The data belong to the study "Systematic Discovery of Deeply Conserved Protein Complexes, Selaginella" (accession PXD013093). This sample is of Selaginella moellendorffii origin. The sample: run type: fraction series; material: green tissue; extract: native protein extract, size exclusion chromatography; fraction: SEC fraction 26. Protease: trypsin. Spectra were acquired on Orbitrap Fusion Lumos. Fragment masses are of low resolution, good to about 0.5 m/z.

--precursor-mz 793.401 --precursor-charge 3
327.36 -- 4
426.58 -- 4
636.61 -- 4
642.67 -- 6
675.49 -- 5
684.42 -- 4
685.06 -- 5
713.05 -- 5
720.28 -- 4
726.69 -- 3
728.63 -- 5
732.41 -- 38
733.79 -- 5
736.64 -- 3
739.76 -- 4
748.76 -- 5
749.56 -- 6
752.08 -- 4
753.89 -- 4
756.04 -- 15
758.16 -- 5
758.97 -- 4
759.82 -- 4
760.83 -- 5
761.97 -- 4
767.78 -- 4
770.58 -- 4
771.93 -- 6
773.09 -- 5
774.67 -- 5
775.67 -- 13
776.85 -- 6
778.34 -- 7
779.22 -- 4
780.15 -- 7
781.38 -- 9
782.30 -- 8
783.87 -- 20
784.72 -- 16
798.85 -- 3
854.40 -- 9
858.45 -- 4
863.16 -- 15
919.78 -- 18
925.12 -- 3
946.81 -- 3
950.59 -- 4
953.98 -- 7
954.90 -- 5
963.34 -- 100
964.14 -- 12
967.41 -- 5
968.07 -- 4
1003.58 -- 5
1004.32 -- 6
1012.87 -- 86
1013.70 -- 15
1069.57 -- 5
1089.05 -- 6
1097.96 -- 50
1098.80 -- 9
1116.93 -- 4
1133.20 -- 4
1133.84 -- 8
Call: LAGLVSLEVEHDQEGSHSETLK - firm, 99%
Theoretical neutral mass: 2377.1761 Da
Bonds covered: 8 of 21
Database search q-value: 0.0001
Taxon: Selaginella moellendorffii
Annotation:
327.36 -- 4 <none>
426.58 -- 4 <none>
636.61 -- 4 <none>
642.67 -- 6 <none>
675.49 -- 5 <none>
684.42 -- 4 <y12^2>
685.06 -- 5 <none>
713.05 -- 5 <none>
720.28 -- 4 <none>
726.69 -- 3 <none>
728.63 -- 5 <none>
732.41 -- 38 <y20^3>
733.79 -- 5 <none>
736.64 -- 3 <none>
739.76 -- 4 <none>
748.76 -- 5 <none>
749.56 -- 6 <none>
752.08 -- 4 <none>
753.89 -- 4 <none>
756.04 -- 15 <y21^3>
758.16 -- 5 <none>
758.97 -- 4 <none>
759.82 -- 4 <none>
760.83 -- 5 <none>
761.97 -- 4 <none>
767.78 -- 4 <none>
770.58 -- 4 <none>
771.93 -- 6 <none>
773.09 -- 5 <none>
774.67 -- 5 <none>
775.67 -- 13 <none>
776.85 -- 6 <none>
778.34 -- 7 <none>
779.22 -- 4 <none>
780.15 -- 7 <none>
781.38 -- 9 <none>
782.30 -- 8 <none>
783.87 -- 20 <none>
784.72 -- 16 <none>
798.85 -- 3 <none>
854.40 -- 9 <none>
858.45 -- 4 <y8>
863.16 -- 15 <y15^2>
919.78 -- 18 <y16^2>
925.12 -- 3 <none>
946.81 -- 3 <none>
950.59 -- 4 <none>
953.98 -- 7 <none>
954.90 -- 5 <none>
963.34 -- 100 <y17^2>
964.14 -- 12 <none>
967.41 -- 5 <none>
968.07 -- 4 <none>
1003.58 -- 5 <none>
1004.32 -- 6 <none>
1012.87 -- 86 <y18^2>
1013.70 -- 15 <none>
1069.57 -- 5 <none>
1089.05 -- 6 <none>
1097.96 -- 50 <y20^2>
1098.80 -- 9 <none>
1116.93 -- 4 <none>
1133.20 -- 4 <y21^2>
1133.84 -- 8 <none>